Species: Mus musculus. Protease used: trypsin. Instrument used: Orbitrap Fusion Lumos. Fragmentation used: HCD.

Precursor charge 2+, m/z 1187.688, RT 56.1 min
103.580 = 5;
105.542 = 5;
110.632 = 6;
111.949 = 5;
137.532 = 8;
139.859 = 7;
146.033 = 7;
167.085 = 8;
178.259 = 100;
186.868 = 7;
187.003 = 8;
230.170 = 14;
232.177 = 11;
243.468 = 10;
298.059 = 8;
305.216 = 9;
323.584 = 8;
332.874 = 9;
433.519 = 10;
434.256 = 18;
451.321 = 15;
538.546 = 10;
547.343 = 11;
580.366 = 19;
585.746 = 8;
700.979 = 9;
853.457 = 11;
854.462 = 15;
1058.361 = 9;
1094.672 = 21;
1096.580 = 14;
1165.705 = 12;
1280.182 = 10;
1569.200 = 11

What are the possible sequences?
* [TMTpro]-EIK[TMTpro]DAISGVGTDEK[TMTpro] - 99%

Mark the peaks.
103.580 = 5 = ?;
105.542 = 5 = ?;
110.632 = 6 = ?;
111.949 = 5 = ?;
137.532 = 8 = ?;
139.859 = 7 = ?;
146.033 = 7 = ?;
167.085 = 8 = ?;
178.259 = 100 = ?;
186.868 = 7 = ?;
187.003 = 8 = ?;
230.170 = 14 = ?;
232.177 = 11 = ?;
243.468 = 10 = ?;
298.059 = 8 = ?;
305.216 = 9 = cleaved tag;
323.584 = 8 = ?;
332.874 = 9 = ?;
433.519 = 10 = ?;
434.256 = 18 = b1;
451.321 = 15 = y1;
538.546 = 10 = ?;
547.343 = 11 = b2;
580.366 = 19 = y2;
585.746 = 8 = ?;
700.979 = 9 = ?;
853.457 = 11 = y5;
854.462 = 15 = ?;
1058.361 = 9 = ?;
1094.672 = 21 = b4;
1096.580 = 14 = y8;
1165.705 = 12 = b5;
1280.182 = 10 = ?;
1569.200 = 11 = ?